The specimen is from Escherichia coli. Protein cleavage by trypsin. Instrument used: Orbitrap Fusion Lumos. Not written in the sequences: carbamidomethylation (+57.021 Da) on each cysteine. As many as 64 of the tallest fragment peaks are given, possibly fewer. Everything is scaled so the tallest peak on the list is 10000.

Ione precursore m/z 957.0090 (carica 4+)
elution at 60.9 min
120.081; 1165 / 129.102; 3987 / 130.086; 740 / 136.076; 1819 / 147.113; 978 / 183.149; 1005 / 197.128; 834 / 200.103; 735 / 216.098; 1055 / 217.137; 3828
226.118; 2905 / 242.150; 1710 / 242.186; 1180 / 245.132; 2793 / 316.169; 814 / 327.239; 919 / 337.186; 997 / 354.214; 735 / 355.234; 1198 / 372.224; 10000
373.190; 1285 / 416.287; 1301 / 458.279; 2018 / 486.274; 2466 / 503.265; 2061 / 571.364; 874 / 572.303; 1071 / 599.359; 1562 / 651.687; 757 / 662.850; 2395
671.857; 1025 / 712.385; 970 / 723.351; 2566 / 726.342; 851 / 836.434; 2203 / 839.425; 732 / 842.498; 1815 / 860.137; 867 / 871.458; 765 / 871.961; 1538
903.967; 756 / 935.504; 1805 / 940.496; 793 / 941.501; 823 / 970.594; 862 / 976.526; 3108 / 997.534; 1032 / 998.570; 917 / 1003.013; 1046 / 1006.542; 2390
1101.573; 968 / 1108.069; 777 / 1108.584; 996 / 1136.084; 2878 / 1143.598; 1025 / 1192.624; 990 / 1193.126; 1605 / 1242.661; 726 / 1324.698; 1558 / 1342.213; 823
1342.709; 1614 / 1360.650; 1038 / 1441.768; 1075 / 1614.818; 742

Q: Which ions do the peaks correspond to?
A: 147.11 = y1, 372.22 = y3, 503.27 = y4, 723.35 = y6, 836.43 = y7, 935.50 = y8, 1006.54 = y9, 1143.60 = y10, 572.30 = y10++, 871.46 = y16++, 976.53 = y18++, 1136.08 = y21++, 1192.62 = y22++, 245.13 = b2, 316.17 = b3, 373.19 = b4, 486.27 = b5, 599.36 = b6, 1342.71 = b14, 671.86 = b14++, 1441.77 = b15, 940.50 = b28+++, 129.10 = y1-H2O, 130.09 = y1-NH3, 354.21 = y3-H2O, 1324.70 = b14-H2O, 662.85 = b14-H2O++, 712.39 = b15-H2O++, 217.14 = a2, 458.28 = a5, 571.36 = a6, 216.10 = internal GSA, 226.12 = internal PQ, 242.15 = internal LAG, 242.19 = internal LK, 355.23 = internal LAGL, 120.08 = immonium F, 136.08 = immonium Y, 871.96 = y16++ iso1, 1193.13 = y22++ iso1

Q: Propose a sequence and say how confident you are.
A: MLAGLLKPDSGSATVIGFDPIKNDGALHAVLGYMPQK, 0.99

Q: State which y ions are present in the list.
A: y1, y3, y4, y6, y7, y8, y9, y10, y16, y18, y21 and y22.

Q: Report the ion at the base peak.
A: The peak at m/z 372.224 comes from y3, that is, the last 3 residues (PQK), charge 1+.

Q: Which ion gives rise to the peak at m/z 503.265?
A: Assignment for m/z 503.265: y4, i.e. the last 4 residues (MPQK), charge 1+.

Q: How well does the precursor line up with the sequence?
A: Against the calculated m/z of 957.0074, the error is +1.7 ppm.